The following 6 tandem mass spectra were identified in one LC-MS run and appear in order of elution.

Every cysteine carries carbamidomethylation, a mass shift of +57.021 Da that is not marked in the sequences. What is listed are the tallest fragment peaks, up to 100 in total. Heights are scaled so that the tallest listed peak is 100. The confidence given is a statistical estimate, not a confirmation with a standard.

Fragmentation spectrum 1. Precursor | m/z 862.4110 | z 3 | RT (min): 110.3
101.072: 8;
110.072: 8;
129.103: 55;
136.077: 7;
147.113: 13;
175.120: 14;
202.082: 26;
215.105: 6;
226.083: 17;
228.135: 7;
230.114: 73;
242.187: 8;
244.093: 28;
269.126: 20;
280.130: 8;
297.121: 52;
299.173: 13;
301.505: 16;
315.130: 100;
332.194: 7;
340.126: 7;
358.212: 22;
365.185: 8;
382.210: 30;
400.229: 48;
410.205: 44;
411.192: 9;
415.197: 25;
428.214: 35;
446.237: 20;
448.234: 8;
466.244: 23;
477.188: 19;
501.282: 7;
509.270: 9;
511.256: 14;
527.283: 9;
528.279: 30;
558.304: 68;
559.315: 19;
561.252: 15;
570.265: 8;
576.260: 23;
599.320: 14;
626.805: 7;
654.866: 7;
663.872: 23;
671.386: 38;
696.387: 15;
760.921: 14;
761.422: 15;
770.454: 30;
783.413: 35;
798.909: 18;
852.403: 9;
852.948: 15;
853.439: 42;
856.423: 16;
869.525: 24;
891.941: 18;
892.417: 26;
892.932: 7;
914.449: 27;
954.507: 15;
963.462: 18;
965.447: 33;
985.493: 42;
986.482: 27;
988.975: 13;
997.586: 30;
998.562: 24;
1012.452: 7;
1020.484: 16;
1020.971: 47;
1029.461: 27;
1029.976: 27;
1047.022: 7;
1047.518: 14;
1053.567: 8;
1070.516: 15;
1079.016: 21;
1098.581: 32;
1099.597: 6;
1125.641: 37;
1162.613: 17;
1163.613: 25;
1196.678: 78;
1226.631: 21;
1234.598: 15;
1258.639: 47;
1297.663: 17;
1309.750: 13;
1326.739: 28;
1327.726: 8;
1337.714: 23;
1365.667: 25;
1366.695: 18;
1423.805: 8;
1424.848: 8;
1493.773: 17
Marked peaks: 147.113 -> y1 +K | 332.194 -> y3 +GQ | 446.237 -> y4 +N | 559.315 -> y5 +L | 696.387 -> y6 +H | 783.413 -> y7 +S | 914.449 -> y8 +M | 985.493 -> y9 +A | 1098.581 -> y10 +L | 1226.631 -> y11 +Q | 1297.663 -> y12 +A | 798.909 -> y15^2 +GNQ | 856.423 -> y16^2 +D | 891.941 -> y17^2 +A | 965.447 -> y18^2 +M(ox) | 1029.461 -> y19^2 +Q | 1079.016 -> y20^2 +V | 244.093 -> b2 +EN | 315.130 -> b3 +A | 428.214 -> b4 +L | 527.283 -> b5 +V | 129.103 -> y1-H2O | 215.105 -> y4-NH3^2 | 1020.484 -> y19-H2O^2 | 1020.971 -> y19-NH3^2 | 1047.022 -> y20-CH4SO^2 | 1070.516 -> y20-NH3^2 | 226.083 -> b2-H2O | 297.121 -> b3-H2O | 410.205 -> b4-H2O | 411.192 -> b4-NH3 | 509.270 -> b5-H2O | 299.173 -> int(NAL) | 101.072 -> imm. Q | 110.072 -> imm. H | 1047.518 -> y20-CH4SO^2 13C
Best match: ENALVQM(ox)ADGNQAQLAMSHLNGQK at M+1
Match confidence: 0.95

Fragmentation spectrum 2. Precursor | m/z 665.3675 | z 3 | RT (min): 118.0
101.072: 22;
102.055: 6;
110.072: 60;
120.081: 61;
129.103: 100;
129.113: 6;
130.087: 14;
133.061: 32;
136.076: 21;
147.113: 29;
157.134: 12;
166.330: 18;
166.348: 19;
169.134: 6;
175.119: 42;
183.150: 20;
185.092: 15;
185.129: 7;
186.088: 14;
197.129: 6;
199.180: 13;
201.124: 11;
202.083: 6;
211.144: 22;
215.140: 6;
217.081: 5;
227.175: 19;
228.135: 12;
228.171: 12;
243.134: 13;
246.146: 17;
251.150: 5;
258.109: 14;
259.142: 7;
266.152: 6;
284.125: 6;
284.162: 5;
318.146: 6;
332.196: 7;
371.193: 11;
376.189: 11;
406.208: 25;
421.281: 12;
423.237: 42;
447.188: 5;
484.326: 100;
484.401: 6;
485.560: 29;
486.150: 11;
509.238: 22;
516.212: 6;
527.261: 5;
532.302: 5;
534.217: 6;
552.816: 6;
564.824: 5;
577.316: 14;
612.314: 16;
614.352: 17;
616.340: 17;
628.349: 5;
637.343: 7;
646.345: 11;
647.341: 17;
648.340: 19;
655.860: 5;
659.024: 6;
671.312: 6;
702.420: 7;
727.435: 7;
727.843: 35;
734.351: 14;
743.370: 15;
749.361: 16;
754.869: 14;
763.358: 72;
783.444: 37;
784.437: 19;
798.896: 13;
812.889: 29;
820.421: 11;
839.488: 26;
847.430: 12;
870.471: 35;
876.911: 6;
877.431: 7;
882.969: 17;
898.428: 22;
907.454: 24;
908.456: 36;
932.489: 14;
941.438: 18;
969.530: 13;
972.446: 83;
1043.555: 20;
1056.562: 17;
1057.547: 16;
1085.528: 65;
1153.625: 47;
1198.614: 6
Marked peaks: 175.119 -> y1 +R | 484.326 -> y4 +PLV | 783.444 -> y7 +PSD | 870.471 -> y8 +S | 969.530 -> y9 +V | 1056.562 -> y10 +S | 1153.625 -> y11 +P | 577.316 -> y11^2 | 882.969 -> y16^2 | 228.171 -> b2 +KV | 702.420 -> b6 | 211.144 -> b2-NH3 | 552.816 -> b10-H2O^2 | 659.024 -> precursor-NH3^3 | 266.152 -> int(PSV-H2O) | 284.162 -> int(PSV) | 371.193 -> int(PSVS) | 376.189 -> int(VEF) | 102.055 -> imm. E | 110.072 -> imm. H | 120.081 -> imm. F | 129.113 -> imm. R
Best match: KVEFVVHPSVSPSDPLVR at M+2
Match confidence: 0.99

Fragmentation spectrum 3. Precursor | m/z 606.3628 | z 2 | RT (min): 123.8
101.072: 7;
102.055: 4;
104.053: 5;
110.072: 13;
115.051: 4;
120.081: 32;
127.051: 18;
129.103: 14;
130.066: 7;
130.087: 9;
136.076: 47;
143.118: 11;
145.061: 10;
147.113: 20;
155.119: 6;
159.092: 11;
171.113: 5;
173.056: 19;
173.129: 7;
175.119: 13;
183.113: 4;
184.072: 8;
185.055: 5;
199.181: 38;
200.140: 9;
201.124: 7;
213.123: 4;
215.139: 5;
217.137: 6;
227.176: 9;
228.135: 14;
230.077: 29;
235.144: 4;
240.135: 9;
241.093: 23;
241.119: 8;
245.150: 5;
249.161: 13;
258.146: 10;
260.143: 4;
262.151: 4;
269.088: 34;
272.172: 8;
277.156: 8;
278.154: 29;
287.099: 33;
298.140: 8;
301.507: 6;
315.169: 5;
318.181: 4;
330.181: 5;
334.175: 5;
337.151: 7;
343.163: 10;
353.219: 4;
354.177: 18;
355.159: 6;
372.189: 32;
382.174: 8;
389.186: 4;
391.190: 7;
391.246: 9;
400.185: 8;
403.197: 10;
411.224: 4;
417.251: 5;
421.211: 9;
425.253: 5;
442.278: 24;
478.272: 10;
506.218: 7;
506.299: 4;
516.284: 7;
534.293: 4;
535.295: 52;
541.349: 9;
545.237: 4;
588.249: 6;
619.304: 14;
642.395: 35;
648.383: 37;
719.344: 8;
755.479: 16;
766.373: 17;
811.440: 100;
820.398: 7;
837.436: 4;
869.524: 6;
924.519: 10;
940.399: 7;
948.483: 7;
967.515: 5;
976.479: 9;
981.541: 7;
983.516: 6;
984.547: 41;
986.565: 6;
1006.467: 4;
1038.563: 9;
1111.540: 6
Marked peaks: 175.119 -> y1 +R | 442.278 -> y4 +PVA | 541.349 -> y5 +V | 642.395 -> y6 +T | 755.479 -> y7 +I | 869.524 -> y8 +N | 984.547 -> y9 +D | 227.176 -> b2 +LL | 425.253 -> y4-NH3 | 967.515 -> y9-NH3 | 199.181 -> a2
Best match: LLDNITVPVAR at M+1
Match confidence: 0.99

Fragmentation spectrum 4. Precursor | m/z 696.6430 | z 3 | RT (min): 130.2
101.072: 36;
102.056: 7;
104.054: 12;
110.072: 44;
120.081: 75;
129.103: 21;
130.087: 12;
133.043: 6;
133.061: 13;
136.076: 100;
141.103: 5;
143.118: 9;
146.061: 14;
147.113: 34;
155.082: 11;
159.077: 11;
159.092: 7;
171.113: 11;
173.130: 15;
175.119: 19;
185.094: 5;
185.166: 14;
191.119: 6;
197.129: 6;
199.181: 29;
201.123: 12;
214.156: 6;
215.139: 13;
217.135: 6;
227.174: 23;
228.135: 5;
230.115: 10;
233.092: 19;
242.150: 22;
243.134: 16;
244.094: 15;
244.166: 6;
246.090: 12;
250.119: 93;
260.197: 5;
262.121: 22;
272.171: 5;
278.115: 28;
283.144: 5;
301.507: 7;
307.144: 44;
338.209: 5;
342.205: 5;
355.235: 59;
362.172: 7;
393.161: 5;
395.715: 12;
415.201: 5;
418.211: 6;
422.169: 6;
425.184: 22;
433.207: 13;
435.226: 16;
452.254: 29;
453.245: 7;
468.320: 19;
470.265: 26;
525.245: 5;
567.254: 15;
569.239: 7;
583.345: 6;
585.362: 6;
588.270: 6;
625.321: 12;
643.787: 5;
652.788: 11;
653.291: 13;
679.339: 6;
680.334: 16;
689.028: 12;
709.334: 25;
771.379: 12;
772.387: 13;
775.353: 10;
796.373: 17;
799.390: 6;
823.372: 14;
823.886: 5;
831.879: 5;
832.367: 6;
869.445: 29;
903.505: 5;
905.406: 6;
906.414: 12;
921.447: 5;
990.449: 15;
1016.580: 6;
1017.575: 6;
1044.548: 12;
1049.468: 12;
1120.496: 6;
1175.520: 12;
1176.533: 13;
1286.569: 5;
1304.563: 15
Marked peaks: 147.113 -> y1 +K | 307.144 -> y2 +C | 422.169 -> y3 +D | 569.239 -> y4 +F | 796.373 -> y7 +GAV | 990.449 -> y9 +GH | 1175.520 -> y11 +GQ | 588.270 -> y11^2 | 1304.563 -> y12 +E | 652.788 -> y12^2 | 709.334 -> y13^2 +I | 831.879 -> y15^2 +NM | 905.406 -> y16^2 +F | 278.115 -> b2 +NY | 425.184 -> b3 +F | 129.103 -> y1-H2O | 130.087 -> y1-NH3 | 1286.569 -> y12-H2O | 643.787 -> y12-H2O^2 | 823.372 -> y15-NH3^2 | 250.119 -> a2 | 143.118 -> int(AV-CO) | 171.113 -> int(AV) | 215.139 -> int(IE-CO) | 228.135 -> int(GAV) | 243.134 -> int(IE) | 246.090 -> int(NM) | 262.121 -> int(FN) | 362.172 -> int(VFD) | 393.161 -> int(FNM) | 433.207 -> int(AVFD) | 101.072 -> imm. Q | 102.056 -> imm. E | 104.054 -> imm. M | 110.072 -> imm. H | 120.081 -> imm. F | 133.043 -> imm. C(cam) | 136.076 -> imm. Y | 653.291 -> y12^2 13C | 1176.533 -> y11 13C
Best match: NYFNMIEGQGHGAVFDCK at M+1
Match confidence: 0.99

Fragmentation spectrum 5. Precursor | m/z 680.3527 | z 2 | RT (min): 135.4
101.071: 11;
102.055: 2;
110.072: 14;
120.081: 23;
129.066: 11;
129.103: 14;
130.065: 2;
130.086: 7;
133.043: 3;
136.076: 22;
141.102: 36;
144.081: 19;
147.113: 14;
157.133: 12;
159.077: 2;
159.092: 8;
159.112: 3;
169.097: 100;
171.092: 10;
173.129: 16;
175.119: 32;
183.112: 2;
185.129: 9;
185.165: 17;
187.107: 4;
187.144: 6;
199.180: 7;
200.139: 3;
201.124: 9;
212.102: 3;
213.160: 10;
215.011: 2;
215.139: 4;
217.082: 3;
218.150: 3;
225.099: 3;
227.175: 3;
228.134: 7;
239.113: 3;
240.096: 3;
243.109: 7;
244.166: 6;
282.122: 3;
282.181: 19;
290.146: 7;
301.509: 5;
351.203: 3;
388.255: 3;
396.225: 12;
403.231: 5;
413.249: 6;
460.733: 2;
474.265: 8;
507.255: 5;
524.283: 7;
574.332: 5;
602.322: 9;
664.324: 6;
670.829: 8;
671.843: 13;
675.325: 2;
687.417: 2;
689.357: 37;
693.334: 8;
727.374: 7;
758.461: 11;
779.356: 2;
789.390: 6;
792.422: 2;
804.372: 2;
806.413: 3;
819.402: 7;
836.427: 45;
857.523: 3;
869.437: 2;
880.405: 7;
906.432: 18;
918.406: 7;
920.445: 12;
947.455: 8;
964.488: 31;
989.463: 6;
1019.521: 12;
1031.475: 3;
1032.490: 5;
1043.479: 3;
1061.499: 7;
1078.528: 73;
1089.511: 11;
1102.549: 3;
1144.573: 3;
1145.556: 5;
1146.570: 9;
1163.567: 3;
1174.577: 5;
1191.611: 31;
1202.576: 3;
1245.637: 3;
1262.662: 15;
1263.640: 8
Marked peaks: 175.119 -> y1 +R | 290.146 -> y2 +D | 403.231 -> y3 +L | 474.265 -> y4 +A | 602.322 -> y5 +Q | 689.357 -> y6 +S | 836.427 -> y7 +F | 964.488 -> y8 +Q | 1078.528 -> y9 +N | 1191.611 -> y10 +I | 169.097 -> b2 +PA | 282.181 -> b3 +I | 396.225 -> b4 +N | 524.283 -> b5 +Q | 819.402 -> y7-NH3 | 947.455 -> y8-NH3 | 1061.499 -> y9-NH3 | 1174.577 -> y10-NH3 | 507.255 -> b5-NH3 | 141.102 -> a2 | 671.843 -> precursor-NH3^2 | 157.133 -> int(AI-CO) | 185.129 -> int(AI) | 200.139 -> int(IN-CO) | 228.134 -> int(IN) | 243.109 -> int(NQ) | 101.071 -> imm. Q | 120.081 -> imm. F
Best match: PAINQFSQALDR
Match confidence: 0.99

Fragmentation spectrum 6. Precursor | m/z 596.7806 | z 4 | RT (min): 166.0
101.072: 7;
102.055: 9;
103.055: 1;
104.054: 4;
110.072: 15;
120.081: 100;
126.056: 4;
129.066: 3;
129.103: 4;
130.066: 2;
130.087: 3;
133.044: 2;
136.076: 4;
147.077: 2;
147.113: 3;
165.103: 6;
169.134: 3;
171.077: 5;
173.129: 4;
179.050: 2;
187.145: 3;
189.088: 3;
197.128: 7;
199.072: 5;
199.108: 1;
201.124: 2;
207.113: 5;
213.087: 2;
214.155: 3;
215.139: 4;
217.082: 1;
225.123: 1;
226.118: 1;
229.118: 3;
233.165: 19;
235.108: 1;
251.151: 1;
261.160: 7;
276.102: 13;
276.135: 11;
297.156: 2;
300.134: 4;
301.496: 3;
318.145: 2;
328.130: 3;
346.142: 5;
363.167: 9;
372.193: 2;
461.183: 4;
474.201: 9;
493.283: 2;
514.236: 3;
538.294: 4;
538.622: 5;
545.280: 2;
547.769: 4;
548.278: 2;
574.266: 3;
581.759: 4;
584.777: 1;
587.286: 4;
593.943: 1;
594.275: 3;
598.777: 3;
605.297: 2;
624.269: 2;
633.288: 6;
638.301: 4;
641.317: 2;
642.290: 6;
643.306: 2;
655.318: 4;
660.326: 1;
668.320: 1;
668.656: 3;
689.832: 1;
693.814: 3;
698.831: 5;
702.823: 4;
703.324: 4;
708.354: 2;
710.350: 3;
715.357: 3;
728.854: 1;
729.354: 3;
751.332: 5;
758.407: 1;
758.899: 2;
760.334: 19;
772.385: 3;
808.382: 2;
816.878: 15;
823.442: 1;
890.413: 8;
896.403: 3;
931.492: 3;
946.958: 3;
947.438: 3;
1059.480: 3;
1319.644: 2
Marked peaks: 461.183 -> y4 | 574.266 -> y5 +L | 896.403 -> y8 +HGQ | 581.759 -> y10^2 +HE | 638.301 -> y11^2 +L | 702.823 -> y12^2 +E | 760.334 -> y13^2 +D | 816.878 -> y14^2 +L | 890.413 -> y15^2 +F | 593.943 -> y15^3 | 946.958 -> y16^2 +I | 217.082 -> b2 +ES | 605.297 -> b5 +FQI | 693.814 -> y12-H2O^2 | 751.332 -> y13-H2O^2 | 199.072 -> b2-H2O | 346.142 -> b3-H2O | 474.201 -> b4-H2O | 587.286 -> b5-H2O | 102.055 -> a1 | 189.088 -> a2 | 201.124 -> int(LD-CO) | 207.113 -> int(SF-CO) | 229.118 -> int(LD) | 233.165 -> int(IF-CO) | 235.108 -> int(SF) | 251.151 -> int(LH) | 261.160 -> int(IF) | 276.135 -> int(FQ) | 363.167 -> int(SFQ) | 101.072 -> imm. Q | 104.054 -> imm. M | 110.072 -> imm. H | 120.081 -> imm. F | 594.275 -> y15^3 13C | 703.324 -> y12^2 13C
Best match: ESFQIFLDELHEHGQLHSMS
Match confidence: 0.99

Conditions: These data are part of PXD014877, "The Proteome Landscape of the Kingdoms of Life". The sample: organism: Gallus gallus; fraction: high-pH fraction 7. Proteins were subjected to digestion with trypsin. The spectra come from Q Exactive, and fragmentation was by HCD.